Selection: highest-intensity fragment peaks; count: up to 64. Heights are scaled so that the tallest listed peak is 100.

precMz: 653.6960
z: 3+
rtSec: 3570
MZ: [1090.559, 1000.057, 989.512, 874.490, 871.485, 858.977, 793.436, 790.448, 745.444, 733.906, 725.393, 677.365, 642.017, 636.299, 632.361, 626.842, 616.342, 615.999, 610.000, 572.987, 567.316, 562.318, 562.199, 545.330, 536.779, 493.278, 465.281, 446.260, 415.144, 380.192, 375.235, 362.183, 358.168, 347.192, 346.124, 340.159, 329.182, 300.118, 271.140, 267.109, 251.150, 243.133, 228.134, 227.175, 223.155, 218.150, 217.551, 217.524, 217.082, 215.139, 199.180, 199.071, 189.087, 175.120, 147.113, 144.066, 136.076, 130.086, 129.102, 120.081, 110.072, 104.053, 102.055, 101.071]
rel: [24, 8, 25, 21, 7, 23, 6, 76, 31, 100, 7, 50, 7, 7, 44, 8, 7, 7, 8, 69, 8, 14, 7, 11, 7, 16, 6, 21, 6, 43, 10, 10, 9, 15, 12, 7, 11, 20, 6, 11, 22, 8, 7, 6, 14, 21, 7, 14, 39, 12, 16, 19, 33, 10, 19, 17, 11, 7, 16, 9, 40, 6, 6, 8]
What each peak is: 175.120 is y1 +R | 375.235 is y3 +VT | 562.318 is y9++ | 626.842 is y10++ +E | 677.365 is y11++ +T | 733.906 is y12++ +I | 790.448 is y13++ +L | 858.977 is y14++ +H | 572.987 is y14+++ | 615.999 is y15+++ +E | 243.133 is b2 +LE | 380.192 is b3 +H | 493.278 is b4 +L | 725.393 is y12-NH3++ | 362.183 is b3-H2O | 215.139 is a2 | 465.281 is a4 | 101.071 is Q immonium | 102.055 is E immonium | 110.072 is H immonium
Sequence: LEHLITELVHQRDVTR [99%]
Monoisotopic mass: 1958.0698 Da | Bonds covered: 9 of 15 | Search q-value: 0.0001 | Source protein: Cytoplasmic dynein 1 heavy chain 1 (Dync1h1, Q9JHU4) | Residues: 1806-1821 | Taxon: Mus musculus | Observed mass: 1958.066 Da
Likely co-fragmented peptide: DTTDELSVVEAK (2+), giving 147.113 is y1 | 217.082 is b2 | 218.150 is y2 | 347.192 is y3 | 446.260 is y4 | 545.330 is y5 | 562.199 is b5 | 632.361 is y6 | 745.444 is y7 | 874.490 is y8 | 989.512 is y9 | 1090.559 is y10

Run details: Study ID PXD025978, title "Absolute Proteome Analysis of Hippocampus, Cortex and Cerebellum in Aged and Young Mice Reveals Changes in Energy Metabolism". This one is from Mus musculus. The sample: strain: C57BL/10J; extract: SDS lysate, MED FASP LysC and trypsin digest. Proteolytic enzyme: trypsin. Measured on Q Exactive HF (HCD).